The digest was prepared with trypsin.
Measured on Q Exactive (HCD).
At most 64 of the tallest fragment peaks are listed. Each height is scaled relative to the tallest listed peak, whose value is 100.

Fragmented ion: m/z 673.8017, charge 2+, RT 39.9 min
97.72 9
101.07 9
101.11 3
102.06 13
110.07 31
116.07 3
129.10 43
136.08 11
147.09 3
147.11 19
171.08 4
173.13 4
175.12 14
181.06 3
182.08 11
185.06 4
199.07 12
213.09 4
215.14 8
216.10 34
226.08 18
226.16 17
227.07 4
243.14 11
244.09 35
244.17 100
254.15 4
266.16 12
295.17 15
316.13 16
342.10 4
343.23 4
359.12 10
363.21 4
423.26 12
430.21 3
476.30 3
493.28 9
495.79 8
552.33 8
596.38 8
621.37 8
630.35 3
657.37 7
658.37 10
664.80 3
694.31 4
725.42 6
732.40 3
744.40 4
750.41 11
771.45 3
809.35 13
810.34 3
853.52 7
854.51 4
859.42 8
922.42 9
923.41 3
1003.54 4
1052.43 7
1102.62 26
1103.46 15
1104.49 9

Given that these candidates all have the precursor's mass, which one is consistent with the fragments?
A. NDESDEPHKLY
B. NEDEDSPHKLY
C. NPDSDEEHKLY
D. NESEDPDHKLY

Best fit: B
In terms of matched b and y ions, the counts are 6 for A, 10 for B, 4 for C and 5 for D.

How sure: 0.99
Peak labels:
| m/z | ion |
|---|---|
| 244.09 | b2 |
| 216.10 | a2 |
| 110.07 | immonium H |
| 226.08 | b2-H2O |
| 295.17 | y2 |
| 102.06 | immonium E |
| 423.26 | y3 |
| 136.08 | immonium Y |
| 182.08 | y1 |
| 359.12 | b3 |
| 859.42 | y7 |
| 1052.43 | b9 |
| 657.37 | y5 |
| 744.40 | y6 |
| 363.21 | PHK internal |
| 227.07 | b2-NH3 |
| 342.10 | b3-NH3 |
| 101.11 | immonium K |
| 430.21 | y7²⁺ |
| 664.80 | precursor-H2O²⁺ |